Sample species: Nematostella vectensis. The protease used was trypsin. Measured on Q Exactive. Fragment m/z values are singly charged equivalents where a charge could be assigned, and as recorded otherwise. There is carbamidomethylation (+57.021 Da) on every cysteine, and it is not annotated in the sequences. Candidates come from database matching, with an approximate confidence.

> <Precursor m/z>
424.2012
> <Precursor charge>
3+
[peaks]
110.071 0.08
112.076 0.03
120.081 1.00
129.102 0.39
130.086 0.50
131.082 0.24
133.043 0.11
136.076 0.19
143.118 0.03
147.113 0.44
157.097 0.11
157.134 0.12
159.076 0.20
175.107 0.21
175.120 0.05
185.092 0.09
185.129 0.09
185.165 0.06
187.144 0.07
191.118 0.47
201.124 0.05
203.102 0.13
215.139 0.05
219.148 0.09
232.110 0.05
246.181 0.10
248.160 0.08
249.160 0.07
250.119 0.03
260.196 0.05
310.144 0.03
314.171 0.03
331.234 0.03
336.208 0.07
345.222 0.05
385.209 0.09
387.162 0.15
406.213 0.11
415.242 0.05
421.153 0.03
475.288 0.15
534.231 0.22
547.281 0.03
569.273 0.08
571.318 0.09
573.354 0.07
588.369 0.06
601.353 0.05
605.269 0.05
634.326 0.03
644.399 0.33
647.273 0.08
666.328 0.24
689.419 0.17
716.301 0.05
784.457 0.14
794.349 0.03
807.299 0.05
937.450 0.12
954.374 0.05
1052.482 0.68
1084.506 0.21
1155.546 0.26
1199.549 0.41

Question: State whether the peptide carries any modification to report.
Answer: Nope.

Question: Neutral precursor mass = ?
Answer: Multiplying (m/z − 1.00728) by 3 gives a neutral mass of 1269.582 Da.

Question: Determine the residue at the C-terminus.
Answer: Lysine, K.

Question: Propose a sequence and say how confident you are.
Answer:
  AFDRDPYCVK (confidence 99%)

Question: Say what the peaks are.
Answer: immonium F 120.081; y1-H2O 129.102; y1-NH3 130.086; immonium C(cam) 133.043; immonium Y 136.076; y1 147.113; a2 191.118; y2 246.181; internal DRD 387.162; y3 406.213; internal PYC 421.153; internal FDRD 534.231; y4 569.273; b5 605.269; y5 666.328; y7 937.450; y8 1052.482; y9 1199.549

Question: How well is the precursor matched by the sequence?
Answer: Theoretical m/z 424.2010; mass error +0.4 ppm.